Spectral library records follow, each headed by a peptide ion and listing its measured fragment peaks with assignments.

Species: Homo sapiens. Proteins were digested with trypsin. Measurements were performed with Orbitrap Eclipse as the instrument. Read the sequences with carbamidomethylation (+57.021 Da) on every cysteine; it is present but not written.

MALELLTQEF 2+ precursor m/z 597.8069
166.086|100.0 y1, 277.118|81.4 y2-H2O, 120.080|56.9 immonium F, 181.482|56.1, 558.296|50.8 b5,
445.212|38.8 b4, 230.114|38.5 int. TQ, 203.084|29.8 b2, 359.157|24.5 int. TQE, 671.384|23.8 b6,
427.256|23.8 int. ALEL, 316.169|22.5 b3, 231.113|19.9, 243.134|18.7 int. LE, 356.219|18.3 int. LEL,
258.109|17.6 int. QE, 377.714|17.2, 86.096|15.9 immonium L/I, 175.089|15.5 a2, 530.306|15.1,
102.054|15.0 immonium E, 754.415|14.6 b7-H2O, 314.172|14.1 int. ALE, 405.178|14.1 y3-H2O, 295.128|13.2 y2,
540.341|13.1, 984.486|12.7, 847.428|12.3, 513.276|12.1, 104.052|11.3 immonium M,
524.239|11.3 y4, 507.211|10.2 y4-NH3, 101.071|10.0 immonium Q, 181.472|9.9, 641.336|9.8,
212.103|9.3 int. TQ-H2O, 643.383|8.9 a6, 734.381|8.7, 427.199|8.3 b4-H2O, 417.214|8.2 a4
Assignment confidence: high